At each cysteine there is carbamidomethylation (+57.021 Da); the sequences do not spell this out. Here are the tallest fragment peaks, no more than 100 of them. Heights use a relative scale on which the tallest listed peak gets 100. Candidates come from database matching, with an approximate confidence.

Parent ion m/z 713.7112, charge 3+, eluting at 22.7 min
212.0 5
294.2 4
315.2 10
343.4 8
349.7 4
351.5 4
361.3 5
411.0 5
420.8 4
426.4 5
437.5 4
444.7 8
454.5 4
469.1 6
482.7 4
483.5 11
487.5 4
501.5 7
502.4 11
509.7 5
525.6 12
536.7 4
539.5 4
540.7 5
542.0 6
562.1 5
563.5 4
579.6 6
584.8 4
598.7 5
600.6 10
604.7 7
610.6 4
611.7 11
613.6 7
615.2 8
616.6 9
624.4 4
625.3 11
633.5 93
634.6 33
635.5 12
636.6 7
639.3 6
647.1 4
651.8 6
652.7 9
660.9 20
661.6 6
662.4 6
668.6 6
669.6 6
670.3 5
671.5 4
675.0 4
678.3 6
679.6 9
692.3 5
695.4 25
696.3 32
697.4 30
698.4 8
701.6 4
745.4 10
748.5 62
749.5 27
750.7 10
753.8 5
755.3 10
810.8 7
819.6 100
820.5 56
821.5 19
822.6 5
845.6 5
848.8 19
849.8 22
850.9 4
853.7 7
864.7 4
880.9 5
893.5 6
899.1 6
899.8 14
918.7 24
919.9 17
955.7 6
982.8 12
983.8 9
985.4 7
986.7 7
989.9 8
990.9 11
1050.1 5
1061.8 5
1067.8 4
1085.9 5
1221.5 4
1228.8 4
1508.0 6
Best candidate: AAAETGPVREPAAVADPVYVR (confidence 99%)
Modified residues: none; Molecular formula: C94H151N27O30; Monoisotopic mass: 2138.1120 Da; Mass error: -0.1 ppm; Intensity explained: 48%; Backbone bonds with an ion: 10 of 20; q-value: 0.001; Protein match: Lipoprotein LpqB (lpqB, A0ABN4DZU4); Location: 188-208; Order taken from the database: A1-E4, P7-R9, P11-A13, P17-V18, Y19-R21
Matched peaks: 437.5 y3; 633.5 y5; 748.5 y6; 819.6 y7; 918.7 y8; 579.6 y11^2; 848.8 y16^2; 899.1 y17^2; 343.4 b4; 501.5 b6; 853.7 b9; 611.7 b13^2; 660.9 b14^2; 696.3 b15^2; 426.4 b5-H2O; 315.2 a4; 982.8 b10 or b20^2; 634.6 y5 M+1; 749.5 y6 M+1; 820.5 y7 M+1

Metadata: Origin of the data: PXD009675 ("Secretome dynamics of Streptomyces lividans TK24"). The sample material stems from Streptomyces lividans TK24. Sample conditions: strain: TK24; material: culture supernatant (secretome); medium: minimal medium; time: late-log exponential phase; method: in-solution digestion. The enzyme used for digestion was trypsin. Spectra were acquired by CID fragmentation. Fragment tolerance: 0.5 m/z.